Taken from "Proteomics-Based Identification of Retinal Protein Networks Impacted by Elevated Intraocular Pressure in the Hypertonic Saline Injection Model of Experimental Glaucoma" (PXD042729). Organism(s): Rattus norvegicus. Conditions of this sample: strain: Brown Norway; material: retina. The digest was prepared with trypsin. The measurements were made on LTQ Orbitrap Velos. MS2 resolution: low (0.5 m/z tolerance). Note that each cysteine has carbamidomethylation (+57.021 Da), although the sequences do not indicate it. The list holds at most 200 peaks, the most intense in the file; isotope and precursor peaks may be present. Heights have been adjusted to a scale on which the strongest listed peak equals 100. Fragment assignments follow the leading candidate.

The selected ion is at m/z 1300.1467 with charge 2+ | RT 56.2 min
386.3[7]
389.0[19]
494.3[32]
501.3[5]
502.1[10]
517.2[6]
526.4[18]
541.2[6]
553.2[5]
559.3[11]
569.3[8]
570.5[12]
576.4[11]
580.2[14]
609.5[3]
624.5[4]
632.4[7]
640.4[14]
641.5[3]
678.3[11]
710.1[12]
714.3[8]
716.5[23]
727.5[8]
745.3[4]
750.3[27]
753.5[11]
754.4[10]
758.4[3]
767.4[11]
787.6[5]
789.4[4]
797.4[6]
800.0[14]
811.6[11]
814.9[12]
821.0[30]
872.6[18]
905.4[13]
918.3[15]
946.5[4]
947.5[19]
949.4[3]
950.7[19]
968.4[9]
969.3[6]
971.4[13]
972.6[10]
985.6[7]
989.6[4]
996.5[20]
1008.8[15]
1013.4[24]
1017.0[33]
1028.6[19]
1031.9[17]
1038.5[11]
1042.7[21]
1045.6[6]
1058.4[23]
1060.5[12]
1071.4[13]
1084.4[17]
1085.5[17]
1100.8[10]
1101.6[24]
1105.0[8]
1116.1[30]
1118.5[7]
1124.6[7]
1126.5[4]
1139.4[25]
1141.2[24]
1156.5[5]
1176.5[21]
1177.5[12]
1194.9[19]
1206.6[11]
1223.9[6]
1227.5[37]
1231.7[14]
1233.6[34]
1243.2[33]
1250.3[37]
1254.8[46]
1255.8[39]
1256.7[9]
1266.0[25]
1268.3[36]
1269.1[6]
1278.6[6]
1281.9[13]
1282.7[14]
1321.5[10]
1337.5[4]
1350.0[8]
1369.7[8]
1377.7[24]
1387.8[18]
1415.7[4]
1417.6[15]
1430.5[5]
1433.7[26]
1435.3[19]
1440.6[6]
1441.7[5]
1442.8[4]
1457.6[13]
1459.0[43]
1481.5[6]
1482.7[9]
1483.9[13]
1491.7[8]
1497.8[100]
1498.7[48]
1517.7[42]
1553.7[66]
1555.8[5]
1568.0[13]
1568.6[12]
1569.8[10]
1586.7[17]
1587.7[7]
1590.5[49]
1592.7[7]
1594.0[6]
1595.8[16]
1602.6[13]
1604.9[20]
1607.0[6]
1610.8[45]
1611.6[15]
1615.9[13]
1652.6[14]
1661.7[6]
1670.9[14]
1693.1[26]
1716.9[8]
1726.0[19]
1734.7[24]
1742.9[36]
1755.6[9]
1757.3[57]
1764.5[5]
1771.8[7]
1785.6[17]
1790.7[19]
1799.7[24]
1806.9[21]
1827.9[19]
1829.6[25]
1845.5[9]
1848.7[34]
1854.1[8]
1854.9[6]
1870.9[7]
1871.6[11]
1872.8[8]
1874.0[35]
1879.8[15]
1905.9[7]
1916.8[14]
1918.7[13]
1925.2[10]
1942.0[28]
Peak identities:
494.3  y4
609.5  y5
753.5  y7
1013.4  y9
1254.8  y11
1369.7  y12
1497.8  y14
1610.8  y15
1870.9  y17
1942.0  y18
989.6  b10
1459.0  b15
1586.7  b16
996.5  y9-NH3
1124.6  y10-NH3
1854.1  y17-NH3
640.4  b7-H2O
971.4  b10-H2O
1716.9  b17-NH3
517.2  a6
641.5  b7-H2O M+1
972.6  b10-H2O M+1
1255.8  y11 M+1
1498.7  y14 M+1
1587.7  b16 M+1
1854.9  y17-NH3 M+1
Match: VTSEGALAEMLGADLQM[Oxidation]LSGDPHLK [probable]
Formula: C110H183N29O39S2 | Error: +4.6 ppm | Share of listed intensity explained: 21% | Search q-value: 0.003 | Protein: Retinol-binding protein 3 (Rbp3, G3V8Q4) | Protein positions: 973-997 | Precursor neutral mass: 2598.279 Da